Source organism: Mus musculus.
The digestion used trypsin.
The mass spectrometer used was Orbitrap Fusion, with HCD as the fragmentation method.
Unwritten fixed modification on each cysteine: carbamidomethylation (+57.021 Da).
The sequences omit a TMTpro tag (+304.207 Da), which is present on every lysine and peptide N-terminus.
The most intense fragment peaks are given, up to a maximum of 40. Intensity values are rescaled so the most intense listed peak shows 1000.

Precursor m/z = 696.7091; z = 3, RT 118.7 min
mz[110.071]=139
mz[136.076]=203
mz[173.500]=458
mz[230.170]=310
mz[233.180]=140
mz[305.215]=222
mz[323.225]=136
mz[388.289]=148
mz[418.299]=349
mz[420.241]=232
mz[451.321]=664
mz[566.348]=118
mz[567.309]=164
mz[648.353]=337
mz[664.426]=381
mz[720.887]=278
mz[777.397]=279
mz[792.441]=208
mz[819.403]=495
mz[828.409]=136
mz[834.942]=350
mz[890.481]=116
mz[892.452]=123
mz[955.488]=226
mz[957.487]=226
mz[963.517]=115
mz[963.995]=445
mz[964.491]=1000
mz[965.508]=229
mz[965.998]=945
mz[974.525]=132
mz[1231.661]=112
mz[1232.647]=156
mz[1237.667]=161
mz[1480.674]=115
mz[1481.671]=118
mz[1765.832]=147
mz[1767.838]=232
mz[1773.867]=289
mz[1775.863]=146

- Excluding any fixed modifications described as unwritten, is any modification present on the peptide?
  No, none.

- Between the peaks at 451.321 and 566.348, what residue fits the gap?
  The gap amounts to 115.027; the matching residue is aspartate (D) at residue mass 115.027.

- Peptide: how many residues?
  Peptide length = 12 residues.

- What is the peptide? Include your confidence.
  DLDELSRYPEDK
Chance of being right: 0.99

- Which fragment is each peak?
  y1 at 451.321, b11 2+ at 819.403, y11 2+ at 834.942, b3 at 648.353, b4 at 777.397, y9 2+ at 720.887, b1 at 420.241, cleaved tag at 305.215, y4 at 792.441, Y immonium at 136.076, b7 2+ at 567.309, y2 at 566.348, b5 at 890.481

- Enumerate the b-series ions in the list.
  b1, b3, b4, b5, b7 and b11.

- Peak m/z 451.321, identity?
  The signal at m/z 451.321 corresponds to y1, namely the last residue (K), charge 1+.

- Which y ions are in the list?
  y1, y2, y4, y9 and y11.

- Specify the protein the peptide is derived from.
  Matrin-3 (Matr3, Q8K310), residues 121 to 132 (other genes whose proteins hold it: 1).